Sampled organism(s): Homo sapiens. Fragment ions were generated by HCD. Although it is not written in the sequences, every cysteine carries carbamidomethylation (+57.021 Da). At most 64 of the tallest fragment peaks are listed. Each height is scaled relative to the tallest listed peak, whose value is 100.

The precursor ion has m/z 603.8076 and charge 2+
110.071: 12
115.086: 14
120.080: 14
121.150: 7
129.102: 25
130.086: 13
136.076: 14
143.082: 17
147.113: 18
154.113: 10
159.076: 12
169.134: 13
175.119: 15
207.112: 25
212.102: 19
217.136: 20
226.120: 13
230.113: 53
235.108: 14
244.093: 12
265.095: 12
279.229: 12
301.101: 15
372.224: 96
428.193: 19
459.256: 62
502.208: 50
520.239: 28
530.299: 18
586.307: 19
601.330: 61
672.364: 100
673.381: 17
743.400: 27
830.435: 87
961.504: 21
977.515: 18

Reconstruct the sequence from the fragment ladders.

The neutral mass is 1205.601 Da for the 2+ precursor at m/z 603.8076.

The y-ion series, read from the C-terminus, with a start of 19.018 (water plus a proton):
y1 147.113: +128.095 = K
y3 372.224: +225.111 = a mass that would fit P + Q
y4 459.256: +87.032 = S
y5 530.299: +71.043 = A
y6 601.330: +71.031 = A
y7 672.364: +71.034 = A
y8 743.400: +71.036 = A
y9 830.435: +87.035 = S
y10 977.515: +147.080 = F
From: last y ion; to: whole peptide (MH+); difference: 229.09 = a mass that would fit Q + T

b series | from N-terminus | start H+ (1.007):
b2 143.082: +142.075 = perhaps A + A
b3 230.113: +87.031 = S

Putting the steps together: <142.075>SFSAAAAS<225.111>K. This is not a full sequence.

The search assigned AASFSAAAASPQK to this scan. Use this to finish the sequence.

AA accounts for the 142.075 gap (calc. 142.074).
PQ accounts for the 225.111 gap (calc. 225.111).
Whole peptide: calculated 1205.604 Da, measured 1205.601.

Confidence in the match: 99%
Fragment matches:
| m/z | ion |
|---|---|
| 115.09 | a2 |
| 120.08 | F immonium |
| 129.10 | y1-H2O |
| 130.09 | y1-NH3 |
| 143.08 | b2 |
| 147.11 | y1 |
| 159.08 | int. AS |
| 207.11 | int. SF-CO |
| 212.10 | b3-H2O |
| 226.12 | int. PQ |
| 230.11 | b3 |
| 235.11 | int. SF |
| 372.22 | y3 |
| 459.26 | y4 |
| 530.30 | y5 |
| 601.33 | y6 |
| 672.36 | y7 |
| 743.40 | y8 |
| 830.44 | y9 |
| 977.52 | y10 |